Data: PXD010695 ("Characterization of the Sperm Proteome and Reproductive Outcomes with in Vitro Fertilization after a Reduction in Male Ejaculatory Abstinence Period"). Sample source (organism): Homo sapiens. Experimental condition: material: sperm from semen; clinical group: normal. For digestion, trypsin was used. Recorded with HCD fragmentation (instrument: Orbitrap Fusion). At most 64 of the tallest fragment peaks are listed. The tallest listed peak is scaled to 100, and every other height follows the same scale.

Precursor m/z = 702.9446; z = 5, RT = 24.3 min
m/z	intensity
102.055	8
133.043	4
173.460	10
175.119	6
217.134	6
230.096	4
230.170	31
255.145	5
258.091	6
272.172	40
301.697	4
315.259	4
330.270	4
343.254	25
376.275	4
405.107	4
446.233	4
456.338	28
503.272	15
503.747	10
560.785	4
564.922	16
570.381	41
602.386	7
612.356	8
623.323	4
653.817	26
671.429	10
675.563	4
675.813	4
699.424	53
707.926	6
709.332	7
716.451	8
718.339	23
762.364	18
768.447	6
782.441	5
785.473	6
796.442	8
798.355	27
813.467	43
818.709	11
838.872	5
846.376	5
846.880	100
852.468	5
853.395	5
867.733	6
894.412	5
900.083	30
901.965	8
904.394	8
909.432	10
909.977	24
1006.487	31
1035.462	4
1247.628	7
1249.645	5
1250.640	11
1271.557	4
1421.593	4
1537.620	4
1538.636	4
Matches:
- [TMT6plex]-LLNENPFK[TMT6plex]C[Carbamidomethyl]EDPC[Carbamidomethyl]EGEN[Deamidated]K[TMT6plex]C[Carbamidomethyl]SEPR (prob. 98%)
Mods: a TMT 6/10/11-plex tag on the N-terminus, a TMT 6/10/11-plex tag on K8, carbamidomethylation on C9, carbamidomethylation on C13, deamidation on N17, a TMT 6/10/11-plex tag on K18 and carbamidomethylation on C19
Mass error: +0.9 ppm
Matched intensity: 81%
Source protein: A-kinase anchor protein 4 (AKAP4, Q5JQC9)
Protein's organism: Homo sapiens
Precursor neutral mass: 3509.687 Da
Explained peaks: 846.880 = y(12)++ | 699.424 = b(4) | 813.467 = b(5) | 570.381 = b(3) | 272.172 = y(2) | 1006.487 = PFK[TMT6plex]C[Carbamidomethyl]ED internal | 230.170 = whole tag | 900.083 = y(18)+++ | 456.338 = b(2) | 798.355 = y(11)++ | 653.817 = y(9)++ | 343.254 = b(1) | 909.977 = b(11)++ | 718.339 = y(10)++ | 762.364 = K[TMT6plex]C[Carbamidomethyl]ED internal | 564.922 = y(12)+++ | 503.272 = y(6)++ | 818.709 = y(16)+++ | 671.429 = a(4) | 796.442 = b(5)-NH3 | 102.055 = imm E | 904.394 = y(13)++ | 602.386 = PFK[TMT6plex] internal | 709.332 = y(10)-H2O++ | 867.733 = y(17)+++ | 707.926 = b(8)++ | 785.473 = a(5) | 175.119 = y(1) | 258.091 = PC[Carbamidomethyl] internal | 852.468 = b(10)++ | 255.145 = y(2)-NH3 | 405.107 = C[Carbamidomethyl]ED internal | 560.785 = y(7)++ | 133.043 = imm C(cam) | 315.259 = a(1) | 230.096 = PC[Carbamidomethyl]-CO internal